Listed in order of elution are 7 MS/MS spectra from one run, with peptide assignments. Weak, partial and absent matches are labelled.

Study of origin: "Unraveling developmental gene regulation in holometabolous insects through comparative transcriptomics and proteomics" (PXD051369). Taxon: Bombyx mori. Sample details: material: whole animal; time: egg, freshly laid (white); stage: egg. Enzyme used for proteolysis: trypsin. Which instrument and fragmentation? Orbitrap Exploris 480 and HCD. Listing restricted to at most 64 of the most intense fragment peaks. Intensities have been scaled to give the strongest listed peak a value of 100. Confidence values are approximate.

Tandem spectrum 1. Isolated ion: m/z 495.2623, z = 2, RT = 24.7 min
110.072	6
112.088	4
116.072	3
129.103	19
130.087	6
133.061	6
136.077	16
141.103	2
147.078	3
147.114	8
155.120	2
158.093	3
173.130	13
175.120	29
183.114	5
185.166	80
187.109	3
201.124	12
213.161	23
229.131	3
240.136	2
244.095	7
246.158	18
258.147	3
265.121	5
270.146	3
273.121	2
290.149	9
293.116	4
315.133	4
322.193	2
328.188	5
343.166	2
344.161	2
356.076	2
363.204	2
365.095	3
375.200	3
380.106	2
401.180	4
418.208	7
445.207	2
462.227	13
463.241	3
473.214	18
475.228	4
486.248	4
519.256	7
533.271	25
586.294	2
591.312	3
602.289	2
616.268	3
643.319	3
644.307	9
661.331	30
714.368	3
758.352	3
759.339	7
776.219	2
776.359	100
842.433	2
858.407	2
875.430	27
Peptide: IVDQASEAR via the M+1 peak - confident
Order not fixed by the main ion series: A5-S6
Annotation: 112.088 -> immonium R-NH3, 158.093 -> y1-NH3, 175.120 -> y1, 185.166 -> a2, 213.161 -> b2, 229.131 -> y2-NH3, 244.095 -> DQ internal, 246.158 -> y2, 315.133 -> DQA internal, 328.188 -> b3, 343.166 -> VDQ internal, 375.200 -> y3, 445.207 -> y4-NH3, 486.248 -> p-NH3^2, 533.271 -> y5, 643.319 -> y6-H2O, 644.307 -> y6-NH3, 661.331 -> y6, 758.352 -> y7-H2O, 759.339 -> y7-NH3, 776.359 -> y7, 858.407 -> y8-NH3, 875.430 -> y8

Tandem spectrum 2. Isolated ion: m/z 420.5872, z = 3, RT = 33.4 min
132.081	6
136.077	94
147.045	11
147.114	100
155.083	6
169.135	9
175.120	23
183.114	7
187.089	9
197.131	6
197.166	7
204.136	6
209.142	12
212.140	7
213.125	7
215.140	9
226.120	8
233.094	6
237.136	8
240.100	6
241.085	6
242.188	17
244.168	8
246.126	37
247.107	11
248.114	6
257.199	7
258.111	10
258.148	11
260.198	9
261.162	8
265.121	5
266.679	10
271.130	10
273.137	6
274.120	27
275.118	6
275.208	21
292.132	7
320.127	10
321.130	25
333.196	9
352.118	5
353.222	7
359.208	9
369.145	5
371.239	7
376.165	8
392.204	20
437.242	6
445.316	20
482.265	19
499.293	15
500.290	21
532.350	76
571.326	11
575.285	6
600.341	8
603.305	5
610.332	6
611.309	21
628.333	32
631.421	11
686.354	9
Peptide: KLEQEVSGLKK via the M+1 peak - confident
Order not fixed by the main ion series: K1-L2, E3-Q4, G8-L9
Annotation: 147.114 -> y1, 242.188 -> b2, 257.199 -> y2-H2O, 258.148 -> SGL internal, 266.679 -> y5^2, 275.208 -> y2, 353.222 -> b3-H2O, 445.316 -> y4, 482.265 -> b4-NH3, 499.293 -> b4, 532.350 -> y5, 600.341 -> a5, 610.332 -> b5-H2O, 611.309 -> b5-NH3, 628.333 -> b5, 631.421 -> y6

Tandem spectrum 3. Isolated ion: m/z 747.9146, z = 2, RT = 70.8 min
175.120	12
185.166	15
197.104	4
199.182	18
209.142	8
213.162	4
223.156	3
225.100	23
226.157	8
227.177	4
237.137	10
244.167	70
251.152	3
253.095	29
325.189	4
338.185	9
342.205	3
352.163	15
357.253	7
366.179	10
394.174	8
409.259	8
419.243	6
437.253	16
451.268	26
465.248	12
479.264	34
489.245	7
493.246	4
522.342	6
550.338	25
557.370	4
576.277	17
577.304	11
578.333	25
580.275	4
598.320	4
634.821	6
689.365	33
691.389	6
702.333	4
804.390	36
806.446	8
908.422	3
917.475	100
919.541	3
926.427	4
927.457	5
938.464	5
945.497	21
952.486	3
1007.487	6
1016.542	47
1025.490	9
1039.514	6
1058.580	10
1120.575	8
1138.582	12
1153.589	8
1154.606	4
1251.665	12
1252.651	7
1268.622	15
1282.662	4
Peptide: VISHIGSEDSLLPK - confident
Specificity: one end was not made by the enzyme | Order not fixed by the main ion series: V1-I2, G6-D9, P13-K14
Annotation: 185.166 -> a2, 213.162 -> b2, 226.157 -> y2-H2O, 244.167 -> y2, 338.185 -> ISH internal, 357.253 -> y3, 409.259 -> a4, 419.243 -> b4-H2O, 437.253 -> b4, 451.268 -> ISHI internal, 522.342 -> a5, 550.338 -> b5, 557.370 -> y5, 598.320 -> y11^2, 938.464 -> b9, 945.497 -> y9, 1007.487 -> b10-H2O, 1025.490 -> b10, 1058.580 -> y10, 1120.575 -> b11-H2O, 1138.582 -> b11, 1251.665 -> b12, 1282.662 -> y12

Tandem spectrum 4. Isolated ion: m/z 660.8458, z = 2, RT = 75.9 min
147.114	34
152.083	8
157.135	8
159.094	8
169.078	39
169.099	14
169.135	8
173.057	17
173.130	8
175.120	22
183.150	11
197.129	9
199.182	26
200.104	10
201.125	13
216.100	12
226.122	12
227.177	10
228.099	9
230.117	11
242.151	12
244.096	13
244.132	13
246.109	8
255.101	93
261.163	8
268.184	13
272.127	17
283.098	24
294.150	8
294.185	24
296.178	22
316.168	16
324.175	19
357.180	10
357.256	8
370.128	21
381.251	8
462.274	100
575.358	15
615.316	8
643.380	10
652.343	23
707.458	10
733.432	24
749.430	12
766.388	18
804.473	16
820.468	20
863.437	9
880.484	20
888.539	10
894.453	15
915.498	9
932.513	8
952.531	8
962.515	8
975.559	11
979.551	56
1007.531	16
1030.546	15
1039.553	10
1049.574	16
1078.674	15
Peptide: unknown

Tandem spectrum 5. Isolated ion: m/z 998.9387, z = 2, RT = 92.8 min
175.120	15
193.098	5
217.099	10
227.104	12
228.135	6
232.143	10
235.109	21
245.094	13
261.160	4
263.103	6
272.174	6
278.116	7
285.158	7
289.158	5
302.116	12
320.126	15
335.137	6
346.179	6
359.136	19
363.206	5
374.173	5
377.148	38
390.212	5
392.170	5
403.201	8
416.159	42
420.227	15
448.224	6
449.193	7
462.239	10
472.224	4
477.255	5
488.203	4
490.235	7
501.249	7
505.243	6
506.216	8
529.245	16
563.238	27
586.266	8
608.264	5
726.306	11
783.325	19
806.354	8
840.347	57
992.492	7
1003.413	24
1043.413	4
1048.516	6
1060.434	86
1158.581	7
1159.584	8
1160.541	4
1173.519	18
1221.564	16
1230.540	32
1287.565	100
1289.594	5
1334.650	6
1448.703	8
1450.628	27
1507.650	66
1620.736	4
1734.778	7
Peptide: [+42.0106]-GYGGLGYGGLGYGGYGGGC[+57.0215]GR - tentative
Annotation: 175.120 -> y1, 228.135 -> GGL internal, 232.143 -> y2, 235.109 -> a2, 245.094 -> b2-H2O, 263.103 -> b2, 278.116 -> YGG internal, 285.158 -> GGLG internal, 302.116 -> b3-H2O, 320.126 -> b3, 335.137 -> GYGG internal, 359.136 -> b4-H2O, 377.148 -> b4, 392.170 -> y3, 449.193 -> y4, 462.239 -> a5, 472.224 -> b5-H2O, 490.235 -> b5, 506.216 -> y5, 529.245 -> b6-H2O, 563.238 -> y6, 726.306 -> y7, 783.325 -> y8, 806.354 -> b9-H2O, 840.347 -> y9, 1003.413 -> y10, 1043.413 -> y11-NH3, 1060.434 -> y11, 1173.519 -> y12, 1230.540 -> y13, 1287.565 -> y14, 1450.628 -> y15, 1507.650 -> y16, 1620.736 -> y17, 1734.778 -> y19

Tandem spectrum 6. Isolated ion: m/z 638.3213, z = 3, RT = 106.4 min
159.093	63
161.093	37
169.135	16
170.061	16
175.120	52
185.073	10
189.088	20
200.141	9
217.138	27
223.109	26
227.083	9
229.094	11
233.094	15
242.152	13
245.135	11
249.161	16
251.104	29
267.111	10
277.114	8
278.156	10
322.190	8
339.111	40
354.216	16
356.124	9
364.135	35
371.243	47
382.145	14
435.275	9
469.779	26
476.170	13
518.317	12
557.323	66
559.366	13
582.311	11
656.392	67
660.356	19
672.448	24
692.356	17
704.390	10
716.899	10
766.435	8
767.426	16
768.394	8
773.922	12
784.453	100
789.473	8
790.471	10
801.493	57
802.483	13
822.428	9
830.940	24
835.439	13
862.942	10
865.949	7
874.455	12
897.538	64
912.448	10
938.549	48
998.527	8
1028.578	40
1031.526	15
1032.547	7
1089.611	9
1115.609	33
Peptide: TSNNIIK[+57.0215]SDMWMIFR - doubtful; TSNNIIKSDM[+57.0215]WMIFR - doubtful; TSNNIIKSDMWM[+57.0215]IFR - doubtful
Annotation (first sequence): 159.093 -> immonium W, 161.093 -> a2, 175.120 -> y1, 189.088 -> b2, 322.190 -> y2, 435.275 -> y3, 692.356 -> y10^2, 862.942 -> y13^2

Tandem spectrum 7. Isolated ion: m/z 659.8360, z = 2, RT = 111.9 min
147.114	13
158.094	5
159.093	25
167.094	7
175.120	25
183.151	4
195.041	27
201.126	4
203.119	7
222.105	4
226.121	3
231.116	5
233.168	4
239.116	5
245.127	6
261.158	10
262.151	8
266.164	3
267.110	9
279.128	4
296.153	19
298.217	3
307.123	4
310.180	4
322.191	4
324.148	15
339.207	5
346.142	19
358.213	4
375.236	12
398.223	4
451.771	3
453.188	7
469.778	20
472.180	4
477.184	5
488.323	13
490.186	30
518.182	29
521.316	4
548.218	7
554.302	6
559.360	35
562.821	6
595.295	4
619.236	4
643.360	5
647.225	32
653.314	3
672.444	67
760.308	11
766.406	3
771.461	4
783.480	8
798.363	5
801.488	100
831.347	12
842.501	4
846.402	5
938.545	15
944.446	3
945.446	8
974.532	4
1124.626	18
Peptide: [+26.0157]-FGDMALHFLNK - tentative
Annotation: 147.114 -> y1, 203.119 -> a2, 231.116 -> b2, 261.158 -> y2, 346.142 -> b3, 477.184 -> b4, 521.316 -> y4, 548.218 -> b5, 771.461 -> y6, 798.363 -> b7, 842.501 -> y7, 945.446 -> b8